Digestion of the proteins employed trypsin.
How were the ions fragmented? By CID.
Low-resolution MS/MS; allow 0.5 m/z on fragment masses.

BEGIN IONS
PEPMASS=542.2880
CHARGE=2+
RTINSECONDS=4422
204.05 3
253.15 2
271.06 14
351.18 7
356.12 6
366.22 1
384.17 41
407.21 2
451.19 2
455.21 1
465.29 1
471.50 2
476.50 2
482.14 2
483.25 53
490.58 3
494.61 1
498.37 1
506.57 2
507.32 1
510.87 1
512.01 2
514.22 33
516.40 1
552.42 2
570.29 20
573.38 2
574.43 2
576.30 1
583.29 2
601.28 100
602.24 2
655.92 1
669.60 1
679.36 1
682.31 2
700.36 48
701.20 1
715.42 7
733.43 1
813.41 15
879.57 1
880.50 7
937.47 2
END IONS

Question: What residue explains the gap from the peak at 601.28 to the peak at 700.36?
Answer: The residue matching the gap of 99.08 is valine (V), residue mass 99.07.

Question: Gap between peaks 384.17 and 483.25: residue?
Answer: The match is valine (V): gap 99.08, residue mass 99.07.

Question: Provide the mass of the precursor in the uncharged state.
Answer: Computed: 1082.561 Da. Method: (m/z − 1.00728) × 2.

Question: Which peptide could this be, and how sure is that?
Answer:
#1 (fo)-LELVSYFGK 0.90

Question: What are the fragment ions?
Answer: y2+ = 204.05; y3+ = 351.18; y4+ = 514.22; y5+ = 601.28; y6+ = 700.36; y7+ = 813.41; b2+ = 271.06; b3+ = 384.17; b4+ = 483.25; b5+ = 570.29; b7+ = 880.50; b8+ = 937.47; y5-H2O+ = 583.29; y6-H2O+ = 682.31; b2-H2O+ = 253.15; b6-H2O+ = 715.42; a3+ = 356.12; y5+ M+1 = 602.24; y6+ M+1 = 701.20

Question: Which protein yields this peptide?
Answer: 2',3'-cyclic-nucleotide 3'-phosphodiesterase (Cnp, P16330, Mus musculus), residues 235 to 243.